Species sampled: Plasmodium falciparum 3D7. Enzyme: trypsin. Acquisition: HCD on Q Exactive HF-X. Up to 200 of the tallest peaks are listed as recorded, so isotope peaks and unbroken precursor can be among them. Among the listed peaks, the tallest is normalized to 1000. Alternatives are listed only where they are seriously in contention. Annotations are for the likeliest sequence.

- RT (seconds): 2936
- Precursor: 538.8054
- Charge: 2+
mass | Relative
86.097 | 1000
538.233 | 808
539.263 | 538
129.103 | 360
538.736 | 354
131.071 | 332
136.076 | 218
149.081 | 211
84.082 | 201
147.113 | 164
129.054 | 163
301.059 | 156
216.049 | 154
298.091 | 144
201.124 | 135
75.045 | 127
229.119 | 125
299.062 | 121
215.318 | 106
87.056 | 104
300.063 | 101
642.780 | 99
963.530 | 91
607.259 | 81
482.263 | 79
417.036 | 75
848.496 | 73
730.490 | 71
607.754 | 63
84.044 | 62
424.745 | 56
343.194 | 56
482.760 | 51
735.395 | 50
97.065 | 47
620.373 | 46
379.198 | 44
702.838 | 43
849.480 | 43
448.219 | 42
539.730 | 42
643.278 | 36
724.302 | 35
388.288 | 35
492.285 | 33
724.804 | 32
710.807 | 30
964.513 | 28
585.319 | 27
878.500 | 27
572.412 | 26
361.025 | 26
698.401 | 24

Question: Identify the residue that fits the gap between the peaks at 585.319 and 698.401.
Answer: The match is leucine or isoleucine (L/I): gap 113.082, residue mass 113.084.

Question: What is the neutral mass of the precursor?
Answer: Computed: 1075.596 Da. Method: (m/z − 1.00728) × 2.

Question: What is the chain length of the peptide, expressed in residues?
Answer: 9 amino acid residues.

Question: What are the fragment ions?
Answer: 147.113 y_1, 379.198 y_3, 492.285 y_4, 620.373 y_5, 735.395 y_6, 848.496 y_7, 424.745 y_7^2, 963.530 y_8, 482.263 y_8^2, 229.119 b_2, 585.319 b_5, 698.401 b_6, 129.103 y_1-H2O, 201.124 a_2, 84.082 Imm-K-NH3, 86.097 Imm-L/I, 482.760 y_8^2 13C

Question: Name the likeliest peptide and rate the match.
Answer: IDLDKIMTK
P(correct): 99%